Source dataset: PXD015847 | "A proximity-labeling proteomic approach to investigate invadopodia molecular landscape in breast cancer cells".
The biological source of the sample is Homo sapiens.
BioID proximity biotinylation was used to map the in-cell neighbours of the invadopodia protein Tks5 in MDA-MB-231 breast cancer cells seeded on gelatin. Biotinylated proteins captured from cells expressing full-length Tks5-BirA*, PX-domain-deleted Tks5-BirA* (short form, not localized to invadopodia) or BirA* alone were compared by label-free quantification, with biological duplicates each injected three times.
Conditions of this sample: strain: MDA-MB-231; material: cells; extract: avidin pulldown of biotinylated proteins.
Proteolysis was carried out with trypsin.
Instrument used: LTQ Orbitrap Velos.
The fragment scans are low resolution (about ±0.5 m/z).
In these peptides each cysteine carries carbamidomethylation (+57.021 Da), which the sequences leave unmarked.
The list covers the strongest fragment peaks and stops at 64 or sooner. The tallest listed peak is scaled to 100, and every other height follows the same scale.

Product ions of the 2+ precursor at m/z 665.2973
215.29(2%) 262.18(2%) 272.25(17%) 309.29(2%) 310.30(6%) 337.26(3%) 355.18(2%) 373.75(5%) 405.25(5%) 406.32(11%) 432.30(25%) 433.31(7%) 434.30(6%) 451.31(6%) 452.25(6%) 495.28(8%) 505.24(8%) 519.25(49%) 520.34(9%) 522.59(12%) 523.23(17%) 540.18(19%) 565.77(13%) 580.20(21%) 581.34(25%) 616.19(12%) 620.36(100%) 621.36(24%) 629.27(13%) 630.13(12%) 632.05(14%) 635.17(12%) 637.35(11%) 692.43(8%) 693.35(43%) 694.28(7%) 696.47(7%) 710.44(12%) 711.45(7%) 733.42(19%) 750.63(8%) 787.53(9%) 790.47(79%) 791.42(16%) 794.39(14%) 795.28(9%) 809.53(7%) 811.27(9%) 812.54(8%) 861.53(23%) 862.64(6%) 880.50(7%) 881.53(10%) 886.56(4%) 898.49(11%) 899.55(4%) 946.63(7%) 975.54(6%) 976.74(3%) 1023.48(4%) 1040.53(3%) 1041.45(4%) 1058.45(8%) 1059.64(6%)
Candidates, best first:
  D(-18.01)ADANAGLTSCPR [75%]
  DAD(-18.01)ANAGLTSCPR [15%]
The peaks do not settle the modification site.
Precursor neutral mass: 1328.580 Da
Assignments for the first candidate:
m/z 272.25: y2
m/z 432.30: y3
m/z 519.25: y4
m/z 620.36: y5
m/z 733.42: y6
m/z 790.47: y7
m/z 861.53: y8
m/z 975.54: y9
m/z 581.34: y11(2+)
m/z 355.18: b4
m/z 540.18: b6
m/z 710.44: b8
m/z 898.49: b10
m/z 1058.45: b11
m/z 337.26: b4-H2O
m/z 451.31: b5-H2O
m/z 452.25: b5-NH3
m/z 523.23: b6-NH3
m/z 580.20: b7-NH3
m/z 692.43: b8-H2O
m/z 693.35: b8-NH3
m/z 794.39: b9-NH3
m/z 880.50: b10-H2O
m/z 881.53: b10-NH3
m/z 1040.53: b11-H2O
m/z 1041.45: b11-NH3
m/z 433.31: y3 M+1
m/z 520.34: y4 M+1
m/z 621.36: y5 M+1
m/z 694.28: b8-NH3 M+1
m/z 711.45: b8 M+1
m/z 791.42: y7 M+1
m/z 795.28: b9-NH3 M+1
m/z 862.64: y8 M+1
m/z 899.55: b10 M+1
m/z 1059.64: b11 M+1